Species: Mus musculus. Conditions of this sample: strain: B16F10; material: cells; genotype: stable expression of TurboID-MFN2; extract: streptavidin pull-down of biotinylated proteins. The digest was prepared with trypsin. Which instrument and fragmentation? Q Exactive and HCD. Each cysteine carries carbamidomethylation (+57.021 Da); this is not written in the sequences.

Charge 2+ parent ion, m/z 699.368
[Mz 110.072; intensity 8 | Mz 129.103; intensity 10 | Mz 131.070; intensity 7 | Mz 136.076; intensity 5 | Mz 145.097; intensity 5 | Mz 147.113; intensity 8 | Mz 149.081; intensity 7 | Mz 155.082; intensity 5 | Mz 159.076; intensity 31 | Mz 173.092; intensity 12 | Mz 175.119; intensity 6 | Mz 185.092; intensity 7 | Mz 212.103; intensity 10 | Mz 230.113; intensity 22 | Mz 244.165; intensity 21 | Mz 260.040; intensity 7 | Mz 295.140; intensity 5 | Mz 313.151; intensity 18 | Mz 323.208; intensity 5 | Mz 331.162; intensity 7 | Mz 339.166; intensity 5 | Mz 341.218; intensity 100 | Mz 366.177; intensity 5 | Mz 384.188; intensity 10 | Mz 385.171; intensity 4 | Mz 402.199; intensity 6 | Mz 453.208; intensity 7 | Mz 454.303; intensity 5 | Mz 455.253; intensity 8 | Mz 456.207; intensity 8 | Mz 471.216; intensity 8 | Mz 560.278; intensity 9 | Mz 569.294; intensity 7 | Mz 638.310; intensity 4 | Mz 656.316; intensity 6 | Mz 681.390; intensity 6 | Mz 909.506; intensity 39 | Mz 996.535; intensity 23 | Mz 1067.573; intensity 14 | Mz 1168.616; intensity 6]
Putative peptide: TGATASPSAEALPPK (prob. 0.99)
Modified residues: none; Chemical formula: C60H100N16O22; Theoretical neutral mass: 1396.7198 Da; Explained intensity: 82%; Organism: Mus musculus; Observed mass: 1396.721 Da
Annotated peaks: 129.10 y1-H2O, 145.10 int. AT-CO, 147.11 y1, 155.08 int. AT-H2O, 159.08 b2, 173.09 int. AT, 185.09 int. SP, 212.10 b3-H2O, 230.11 b3, 244.17 y2, 313.15 b4-H2O, 323.21 y3-H2O, 331.16 b4, 341.22 y3, 384.19 b5-H2O, 385.17 int. PSAE, 402.20 b5, 454.30 y4, 455.25 y9^2, 456.21 int. PSAEA, 471.22 b6-H2O, 569.29 int. PSAEAL, 909.51 y9, 996.54 y10, 1067.57 y11, 1168.62 y12